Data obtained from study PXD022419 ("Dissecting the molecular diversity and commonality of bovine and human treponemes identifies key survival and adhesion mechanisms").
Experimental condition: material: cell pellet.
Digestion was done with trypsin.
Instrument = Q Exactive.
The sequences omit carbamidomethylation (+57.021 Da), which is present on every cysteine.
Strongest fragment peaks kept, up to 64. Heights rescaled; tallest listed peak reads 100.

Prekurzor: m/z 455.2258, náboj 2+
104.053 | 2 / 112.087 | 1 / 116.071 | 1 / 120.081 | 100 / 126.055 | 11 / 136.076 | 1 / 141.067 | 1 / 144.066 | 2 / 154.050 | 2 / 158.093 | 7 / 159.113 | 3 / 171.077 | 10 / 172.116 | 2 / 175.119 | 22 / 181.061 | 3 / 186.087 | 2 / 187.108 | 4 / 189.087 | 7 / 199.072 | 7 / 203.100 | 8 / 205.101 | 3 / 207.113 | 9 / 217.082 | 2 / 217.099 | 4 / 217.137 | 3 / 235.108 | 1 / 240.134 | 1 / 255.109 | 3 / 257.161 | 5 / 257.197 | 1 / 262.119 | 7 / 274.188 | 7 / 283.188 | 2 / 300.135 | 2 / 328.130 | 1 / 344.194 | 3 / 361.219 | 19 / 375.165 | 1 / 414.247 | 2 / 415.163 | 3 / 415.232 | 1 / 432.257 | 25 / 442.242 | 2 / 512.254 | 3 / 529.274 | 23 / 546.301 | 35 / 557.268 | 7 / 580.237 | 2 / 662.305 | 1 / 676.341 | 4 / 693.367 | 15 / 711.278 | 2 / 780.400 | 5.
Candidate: ESFNASVR (0.99)
Modified residues: none | Elemental formula: C38H60N12O14 | Error: +2.0 ppm | Intensity explained: 80% | Bond coverage: 7 of 7 | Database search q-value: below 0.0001 | From protein: Uncharacterized protein (FUT82_10540, A0A0B7GX27) | Residues: 15-22 | Precursor neutral mass: 908.437 Da | Order not shown by the fragments: none
Assignments: imm. R-NH3 112.087, imm. F 120.081, y1-NH3 158.093, internal SV-CO 159.113, y1 175.119, internal NA 186.087, internal SV 187.108, a2 189.087, b2-H2O 199.072, internal SF-CO 207.113, b2 217.082, internal SF-H2O 217.099, internal SF 235.108, y2-NH3 257.161, internal FN 262.119, y2 274.188, y3-NH3 344.194, y3 361.219, y4-H2O 414.247, y4-NH3 415.232, y4 432.257, y5-NH3 529.274, y5 546.301, y6-NH3 676.341, y6 693.367, y7 780.400